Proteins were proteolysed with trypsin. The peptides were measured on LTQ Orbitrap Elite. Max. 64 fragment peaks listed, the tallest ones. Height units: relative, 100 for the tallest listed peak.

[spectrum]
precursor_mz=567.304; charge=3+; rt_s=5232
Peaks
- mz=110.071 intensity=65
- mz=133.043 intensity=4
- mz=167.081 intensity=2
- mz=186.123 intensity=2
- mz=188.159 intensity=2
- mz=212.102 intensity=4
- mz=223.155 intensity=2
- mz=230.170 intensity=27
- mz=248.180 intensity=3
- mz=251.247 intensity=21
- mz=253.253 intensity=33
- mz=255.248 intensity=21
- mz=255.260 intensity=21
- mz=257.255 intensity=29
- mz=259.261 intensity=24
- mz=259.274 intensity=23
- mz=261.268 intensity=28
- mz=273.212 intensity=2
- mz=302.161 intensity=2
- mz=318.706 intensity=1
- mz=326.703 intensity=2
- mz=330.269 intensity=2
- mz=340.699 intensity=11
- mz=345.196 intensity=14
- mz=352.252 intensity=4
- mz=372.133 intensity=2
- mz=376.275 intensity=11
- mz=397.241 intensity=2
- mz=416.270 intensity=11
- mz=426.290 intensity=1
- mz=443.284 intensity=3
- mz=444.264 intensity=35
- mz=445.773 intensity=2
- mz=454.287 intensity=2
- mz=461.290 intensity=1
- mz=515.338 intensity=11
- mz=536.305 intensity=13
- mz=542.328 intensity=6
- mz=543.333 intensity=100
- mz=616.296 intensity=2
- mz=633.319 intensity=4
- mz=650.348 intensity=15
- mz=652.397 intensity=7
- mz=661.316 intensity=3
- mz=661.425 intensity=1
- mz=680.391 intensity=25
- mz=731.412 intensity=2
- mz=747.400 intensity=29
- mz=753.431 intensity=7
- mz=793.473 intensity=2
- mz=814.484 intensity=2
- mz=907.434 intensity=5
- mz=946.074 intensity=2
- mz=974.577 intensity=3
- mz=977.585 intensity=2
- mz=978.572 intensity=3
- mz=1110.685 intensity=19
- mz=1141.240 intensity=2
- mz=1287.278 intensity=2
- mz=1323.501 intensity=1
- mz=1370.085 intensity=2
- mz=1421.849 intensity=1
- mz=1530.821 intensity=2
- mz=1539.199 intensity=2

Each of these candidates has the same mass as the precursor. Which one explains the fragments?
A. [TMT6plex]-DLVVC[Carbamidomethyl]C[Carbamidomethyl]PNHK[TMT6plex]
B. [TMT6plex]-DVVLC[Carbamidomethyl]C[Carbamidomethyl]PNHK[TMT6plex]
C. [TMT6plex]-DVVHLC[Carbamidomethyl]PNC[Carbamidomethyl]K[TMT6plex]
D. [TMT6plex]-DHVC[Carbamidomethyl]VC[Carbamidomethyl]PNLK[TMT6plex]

Selected: C, [TMT6plex]-DVVHLC[Carbamidomethyl]PNC[Carbamidomethyl]K[TMT6plex]. Ion types: b and y; matched: 2 for A, 4 for B, 12 for C and 2 for D.

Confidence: secure
Annotation:
376.275 → y_1
536.305 → y_2
650.348 → y_3
747.400 → y_4
907.434 → y_5
345.196 → b_1
444.264 → b_2
543.333 → b_3
680.391 → b_4
340.699 → b_4(2+)
793.473 → b_5
397.241 → b_5(2+)
633.319 → y_3-NH3
416.270 → a_2
515.338 → a_3
652.397 → a_4
212.102 → internal PN
372.133 → internal C[Carbamidomethyl]PN
110.071 → H immonium
133.043 → C(cam) immonium
230.170 → cleaved tag